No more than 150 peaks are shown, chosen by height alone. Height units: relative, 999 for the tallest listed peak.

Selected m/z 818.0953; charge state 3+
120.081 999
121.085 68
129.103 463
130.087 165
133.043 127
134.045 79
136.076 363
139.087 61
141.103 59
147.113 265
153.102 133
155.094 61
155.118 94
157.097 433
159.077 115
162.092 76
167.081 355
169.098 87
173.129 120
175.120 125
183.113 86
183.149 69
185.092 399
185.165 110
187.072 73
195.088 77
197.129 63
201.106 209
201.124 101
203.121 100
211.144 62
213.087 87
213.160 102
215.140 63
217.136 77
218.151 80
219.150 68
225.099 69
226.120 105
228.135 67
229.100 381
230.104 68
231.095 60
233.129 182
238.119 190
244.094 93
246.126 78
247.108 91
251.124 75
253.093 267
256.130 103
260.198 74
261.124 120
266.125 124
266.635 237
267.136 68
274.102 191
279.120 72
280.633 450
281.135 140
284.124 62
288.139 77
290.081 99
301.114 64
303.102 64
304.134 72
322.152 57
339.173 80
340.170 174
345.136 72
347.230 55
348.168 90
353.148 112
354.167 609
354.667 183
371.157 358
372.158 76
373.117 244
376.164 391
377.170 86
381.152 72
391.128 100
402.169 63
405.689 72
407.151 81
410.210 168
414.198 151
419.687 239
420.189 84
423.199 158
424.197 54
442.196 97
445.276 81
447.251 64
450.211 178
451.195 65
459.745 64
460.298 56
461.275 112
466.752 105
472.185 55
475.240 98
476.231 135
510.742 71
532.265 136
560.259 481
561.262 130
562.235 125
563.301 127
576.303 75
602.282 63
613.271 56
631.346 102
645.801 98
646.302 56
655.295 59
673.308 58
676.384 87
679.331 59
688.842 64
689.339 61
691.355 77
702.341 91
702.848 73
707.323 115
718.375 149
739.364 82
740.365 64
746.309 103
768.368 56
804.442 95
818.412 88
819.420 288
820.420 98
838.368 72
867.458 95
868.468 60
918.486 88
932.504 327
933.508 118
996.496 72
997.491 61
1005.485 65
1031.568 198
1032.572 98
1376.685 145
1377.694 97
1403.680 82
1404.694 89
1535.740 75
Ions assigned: 129.10 y1-H2O+, 130.09 y1-NH3+, 133.04 imm C(cam), 147.11 y1+, 183.15 a2+, 201.12 y2-NH3+, 211.14 b2+, 218.15 y2+, 410.21 y8++, 445.28 y4+, 466.75 b8++, 563.30 b5+, 631.35 y6+, 676.38 b6+, 702.34 b12-H2O++, 702.85 b12-H2O++ M+1, 718.38 y7+, 804.44 b7+, 932.50 b8+, 933.51 b8+ M+1, 1031.57 b9+, 1032.57 b9+ M+1, 1403.68 b12-H2O+, 1404.69 y13-NH3+
Putative peptide: IPQSHIQQVC[+57.0215]ETVLTSGENLAK
Match probability: 0.90
PTMs: carbamidomethylation on C10; Chemical formula: C104H174N30O36S; Bond coverage: 12 of 21; Species: Felis catus; Neutral mass: 2451.264 Da; Stretches of unproven order: I1-P2, Q3-H5, C10-L14, G17-E18, N19-L20

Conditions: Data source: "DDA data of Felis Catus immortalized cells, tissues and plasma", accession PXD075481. Material from Felis catus was analysed. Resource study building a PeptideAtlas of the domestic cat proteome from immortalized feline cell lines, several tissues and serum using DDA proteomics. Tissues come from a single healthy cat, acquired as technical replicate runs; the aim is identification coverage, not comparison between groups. Proteins were subjected to digestion with trypsin. Run on Q Exactive HF, fragmented with HCD.